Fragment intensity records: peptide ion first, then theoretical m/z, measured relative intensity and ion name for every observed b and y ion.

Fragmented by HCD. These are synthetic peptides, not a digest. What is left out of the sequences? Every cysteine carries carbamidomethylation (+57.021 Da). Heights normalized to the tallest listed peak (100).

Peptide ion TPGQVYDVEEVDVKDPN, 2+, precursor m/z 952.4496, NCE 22
199.1077 2 b2
230.1135 43 y2
256.1292 1 b3
345.1405 22 y3
384.1878 11 b4
458.2245 3 y8^2
473.2354 28 y4
483.2562 18 b5
572.3038 17 y5
646.3195 6 b6
687.3308 18 y6
761.3464 9 b7
786.3992 7 y7
824.8887 1 y14^2
837.8965 100 b15^2
853.3994 6 y15^2
860.4149 8 b8
886.4229 10 b16^2
901.9258 9 y16^2
915.4418 8 y8
989.4575 6 b9
1044.4844 9 y9
1118.5000 8 b10
1143.5529 6 y10
1217.5685 13 b11
1258.5797 6 y11
1332.5955 14 b12
1421.6431 11 y12
1431.6638 14 b13
1520.7115 5 y13
1559.7588 6 b14
1674.7858 15 b15

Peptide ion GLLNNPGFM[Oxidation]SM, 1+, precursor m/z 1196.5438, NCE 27
284.1969 1 b3
384.1258 3 y3
512.2827 1 b5
531.1942 2 y4
666.3569 1 b7
685.2684 100 y6
799.3113 10 y7
813.4254 5 b8
913.3542 2 y8
960.4608 5 b9
1026.4384 1 y9
1047.4928 2 b10

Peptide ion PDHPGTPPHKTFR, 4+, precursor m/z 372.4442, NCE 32
175.1190 32 y1
175.5766 13 b3^2
213.0870 6 b2
224.1030 4 b4^2
252.6137 16 b5^2
303.1375 14 b6^2
322.1874 15 y2
344.6981 45 y5^2
350.1459 65 b3
351.6639 8 b7^2
379.8770 20 y10^3
393.2245 50 y6^2
423.2350 84 y3
441.7509 100 y7^2
463.9056 2 y12^3
492.2747 6 y8^2
504.2201 7 b5
520.7855 9 y9^2
551.3300 86 y4
569.3118 18 y10^2
605.2678 13 b6
688.3889 40 y5
785.4417 66 y6
882.4944 22 y7
1040.5636 3 y9

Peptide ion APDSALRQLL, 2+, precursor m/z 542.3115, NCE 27
132.1019 7 y1
169.0972 12 b2
245.1860 5 y2
284.1241 11 b3
356.1928 1 b7^2
371.1561 7 b4
373.2445 2 y3
400.7531 1 y7^2
420.2221 19 b8^2
442.1932 6 b5
458.2665 1 y8^2
476.7642 31 b9^2
506.7929 100 y9^2
529.3456 12 y4
555.2773 3 b6
642.4297 18 y5
711.3784 5 b7
713.4669 12 y6
800.4988 19 y7
839.4370 11 b8
915.5258 34 y8
952.5211 5 b9
1012.5786 4 y9

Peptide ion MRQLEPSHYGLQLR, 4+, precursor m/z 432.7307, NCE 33
175.1190 42 y1
208.6074 11 b3^2
265.1494 3 b4^2
288.1489 39 b2
288.2030 22 y2
329.6707 3 b5^2
357.5296 6 y9^3
375.2189 5 y6^2
416.2075 91 b3
416.2616 19 y3
443.7483 73 y7^2
487.2643 31 y8^2
490.2426 3 b8^2
529.2915 73 b4
532.9584 4 y13^3
535.7907 48 y9^2
586.3671 97 y5
600.2849 7 b10^2
658.3341 13 b5
749.4304 100 y6
777.3983 2 b13^2
842.4189 3 b7
886.4894 12 y7
973.5214 13 y8

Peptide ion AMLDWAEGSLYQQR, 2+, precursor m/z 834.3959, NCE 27
175.1190 13 y1
203.0849 43 b2
303.1775 11 y2
316.1689 9 b3
431.1959 18 b4
431.2361 9 y3
594.2994 29 y4
617.2752 16 b5
619.3016 6 y10^2
688.3123 13 b6
707.3835 15 y5
794.4155 16 y6
817.3549 7 b7
851.4370 96 y7
874.3763 2 b8
980.4796 90 y8
1051.5167 100 y9
1237.5961 41 y10
1352.6229 41 y11
1465.7070 13 y12

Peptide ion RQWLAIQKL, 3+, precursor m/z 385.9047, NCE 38
132.1019 52 y1
260.1969 73 y2
285.1670 100 b2
388.2554 12 y3
471.2463 100 b3
584.3303 20 b4
655.3674 13 b5

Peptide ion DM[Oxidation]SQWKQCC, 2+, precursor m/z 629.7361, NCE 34
179.0485 100 y1
263.0696 89 b2
298.1200 1 y4^2
339.0791 59 y2
350.1017 15 b3
396.6709 1 b6^2
455.1889 1 y6^2
460.7002 2 b7^2
467.1377 17 y3
478.1602 10 b4
498.7049 1 y7^2
540.7155 1 b8^2
572.2227 1 y8^2
595.2327 38 y4
664.2396 6 b5
781.3120 26 y5
792.3345 1 b6
909.3705 3 y6
920.3931 4 b7
996.4026 13 y7
1080.4237 1 b8

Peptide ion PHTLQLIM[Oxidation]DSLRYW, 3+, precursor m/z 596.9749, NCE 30
205.0972 16 y1
235.1190 19 b2
289.1583 21 b5^2
336.1666 5 b3
345.7003 16 b6^2
368.1605 5 y2
402.2423 5 b7^2
449.2507 9 b4
475.7600 3 b8^2
493.7237 12 y7^2
524.2616 13 y3
533.2735 2 b9^2
550.2657 8 y8^2
577.3093 52 b5
606.8077 1 y9^2
633.3315 9 b11^2
637.3456 17 y4
690.3933 100 b6
711.3821 7 b12^2
724.3777 31 y5
792.9138 4 b13^2
803.4774 20 b7
839.4046 64 y6
986.4400 70 y7
1099.5240 7 y8
1212.6082 1 y9

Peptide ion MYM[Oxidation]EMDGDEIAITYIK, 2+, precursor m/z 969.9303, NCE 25
147.1128 14 y1
260.1969 18 y2
295.1111 35 b2
423.2602 34 y3
442.1465 18 b3
524.3079 100 y4
571.1891 35 b4
637.3920 24 y5
702.2296 19 b5
708.4291 47 y6
817.2565 24 b6
821.5131 17 y7
822.8784 68 y14^2
904.4101 19 y15^2
950.5557 20 y8
1065.5826 14 y9
1118.3475 7 b9
1122.6041 49 y10
1231.4315 19 b10
1237.6311 80 y11
1302.4686 6 b11
1368.6715 27 y12
1415.5527 7 b12
1497.7141 21 y13